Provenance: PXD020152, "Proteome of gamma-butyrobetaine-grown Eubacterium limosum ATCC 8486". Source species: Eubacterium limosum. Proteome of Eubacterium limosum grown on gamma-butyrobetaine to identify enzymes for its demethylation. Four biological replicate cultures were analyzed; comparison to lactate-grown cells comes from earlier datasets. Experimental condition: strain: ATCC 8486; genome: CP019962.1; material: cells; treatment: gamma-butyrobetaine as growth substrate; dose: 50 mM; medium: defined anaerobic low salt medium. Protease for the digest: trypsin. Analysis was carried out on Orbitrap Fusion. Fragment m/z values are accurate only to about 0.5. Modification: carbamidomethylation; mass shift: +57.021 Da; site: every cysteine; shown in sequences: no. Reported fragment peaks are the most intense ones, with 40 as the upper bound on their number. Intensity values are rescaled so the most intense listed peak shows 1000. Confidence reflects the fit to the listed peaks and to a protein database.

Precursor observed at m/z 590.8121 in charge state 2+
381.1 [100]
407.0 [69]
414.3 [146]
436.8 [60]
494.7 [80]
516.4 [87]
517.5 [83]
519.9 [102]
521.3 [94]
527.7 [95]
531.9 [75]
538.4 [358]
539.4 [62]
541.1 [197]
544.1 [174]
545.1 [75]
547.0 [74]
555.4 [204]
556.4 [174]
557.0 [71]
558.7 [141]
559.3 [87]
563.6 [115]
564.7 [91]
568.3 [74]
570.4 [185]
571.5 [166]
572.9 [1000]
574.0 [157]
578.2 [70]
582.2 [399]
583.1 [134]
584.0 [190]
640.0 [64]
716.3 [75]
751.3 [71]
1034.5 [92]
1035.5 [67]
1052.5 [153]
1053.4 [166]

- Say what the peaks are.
  381.1 y3, 541.1 y4, 582.2 prec-H2O^2+, 751.3 y6-NH3, 1034.5 b9, 1052.5 y9

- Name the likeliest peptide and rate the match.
  1. KANVQVCYAK (0.99)

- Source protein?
  Microcompartment protein EutL (eutL, A0AAC9QXG6), residues 57 to 66.

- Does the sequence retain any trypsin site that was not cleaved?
  Number missed: 1, directly after K1.

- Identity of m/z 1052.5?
  The ion y9 gives the peak at m/z 1052.5; it corresponds to the last 9 residues (ANVQVCYAK), charge 1+.

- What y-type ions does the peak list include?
  y3, y4 and y9.